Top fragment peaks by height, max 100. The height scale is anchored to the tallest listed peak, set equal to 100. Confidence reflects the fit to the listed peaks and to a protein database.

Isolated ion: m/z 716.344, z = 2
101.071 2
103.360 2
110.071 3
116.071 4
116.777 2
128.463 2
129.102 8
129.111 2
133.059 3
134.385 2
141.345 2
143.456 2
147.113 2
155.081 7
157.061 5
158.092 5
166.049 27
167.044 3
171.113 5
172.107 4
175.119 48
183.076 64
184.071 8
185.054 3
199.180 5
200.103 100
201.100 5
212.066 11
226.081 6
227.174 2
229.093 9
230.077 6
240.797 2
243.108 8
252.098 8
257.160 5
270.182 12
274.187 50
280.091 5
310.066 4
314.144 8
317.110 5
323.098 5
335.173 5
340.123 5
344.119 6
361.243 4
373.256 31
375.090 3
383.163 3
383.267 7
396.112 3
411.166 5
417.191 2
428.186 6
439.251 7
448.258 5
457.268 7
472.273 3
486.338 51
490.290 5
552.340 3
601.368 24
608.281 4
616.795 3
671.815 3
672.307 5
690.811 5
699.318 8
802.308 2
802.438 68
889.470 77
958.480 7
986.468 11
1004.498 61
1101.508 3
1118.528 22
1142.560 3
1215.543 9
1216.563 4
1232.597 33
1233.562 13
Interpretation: AQNNN[Deamidated]SSNDLVVR
Estimated probability: 99%
Molecular formula: C56H94N20O24 | Calculated mass: 1430.6750 Da | Explained intensity: 73% | Bond coverage: 10 of 12 | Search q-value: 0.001 | Observed mass: 1430.673 Da | Order not shown by the fragments: A1-Q2, S7-N8
Peak annotations: 175.119 y1, 274.187 y2, 373.256 y3, 486.338 y4, 601.368 y5, 802.438 y7, 889.470 y8, 1004.498 y9, 1118.528 y10, 1232.597 y11, 616.795 y11²⁺, 200.103 b2, 314.144 b3, 428.186 b4, 158.092 y1-NH3, 257.160 y2-NH3, 1101.508 y10-NH3, 1215.543 y11-NH3, 608.281 y11-NH3²⁺, 671.815 y12-H2O²⁺, 672.307 y12-NH3²⁺, 183.076 b2-NH3, 411.166 b4-NH3, 172.107 a2, 229.093 int. NN, 230.077 int. NN[Deamidated], 243.108 int. QN, 317.110 int. NN[Deamidated]S, 344.119 int. NNN[Deamidated], 101.071 imm. Q

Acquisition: The peptides come from proteins digested with trypsin. MS used: Q Exactive. Multiply charged fragments may be listed at their singly charged m/z, since the data were charge-deconvoluted.